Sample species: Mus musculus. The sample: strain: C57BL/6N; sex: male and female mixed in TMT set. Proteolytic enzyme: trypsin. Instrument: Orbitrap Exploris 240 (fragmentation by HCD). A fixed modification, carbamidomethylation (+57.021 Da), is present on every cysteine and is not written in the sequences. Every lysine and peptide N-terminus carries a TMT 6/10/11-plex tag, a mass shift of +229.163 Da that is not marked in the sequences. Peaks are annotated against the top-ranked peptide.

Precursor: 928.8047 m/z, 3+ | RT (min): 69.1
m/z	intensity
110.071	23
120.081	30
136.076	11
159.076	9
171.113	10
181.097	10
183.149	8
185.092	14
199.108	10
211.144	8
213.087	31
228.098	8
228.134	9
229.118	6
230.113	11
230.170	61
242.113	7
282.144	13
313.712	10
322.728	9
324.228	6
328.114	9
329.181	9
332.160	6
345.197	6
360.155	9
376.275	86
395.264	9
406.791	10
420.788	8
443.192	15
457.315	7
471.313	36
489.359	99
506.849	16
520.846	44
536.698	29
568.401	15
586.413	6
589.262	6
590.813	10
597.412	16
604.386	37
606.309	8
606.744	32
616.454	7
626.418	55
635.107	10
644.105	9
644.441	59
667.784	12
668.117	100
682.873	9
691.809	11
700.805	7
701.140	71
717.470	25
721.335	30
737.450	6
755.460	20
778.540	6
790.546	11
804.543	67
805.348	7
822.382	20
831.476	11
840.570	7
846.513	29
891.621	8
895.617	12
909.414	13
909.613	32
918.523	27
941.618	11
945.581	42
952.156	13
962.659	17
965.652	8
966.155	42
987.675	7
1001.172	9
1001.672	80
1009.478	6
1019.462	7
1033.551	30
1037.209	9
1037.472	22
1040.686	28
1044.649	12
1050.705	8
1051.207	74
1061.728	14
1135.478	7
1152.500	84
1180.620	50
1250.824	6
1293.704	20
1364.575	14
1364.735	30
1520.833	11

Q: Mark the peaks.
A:
376.275 y1
489.359 y2
604.386 y3
717.470 y4
846.513 y5
945.581 y6
1044.649 y7
345.197 b1
606.309 b3
721.335 b4
822.382 b5
909.414 b6
1037.472 b7
1152.500 b8
1364.575 b10
805.348 b5-NH3
1019.462 b7-H2O
1135.478 b8-NH3
1009.478 a7
328.114 internal DPD
329.181 internal TQV
360.155 internal PDF
589.262 internal PDFTQ
120.081 imm F
230.170 intact tag

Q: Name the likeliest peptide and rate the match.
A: DFNDTSQDPDFTQVVELDLK
How sure: 0.99

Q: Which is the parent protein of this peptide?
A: Cytoplasmic aconitate hydratase (Aco1, P28271), residues 345 to 364.

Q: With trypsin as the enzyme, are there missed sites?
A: It has none.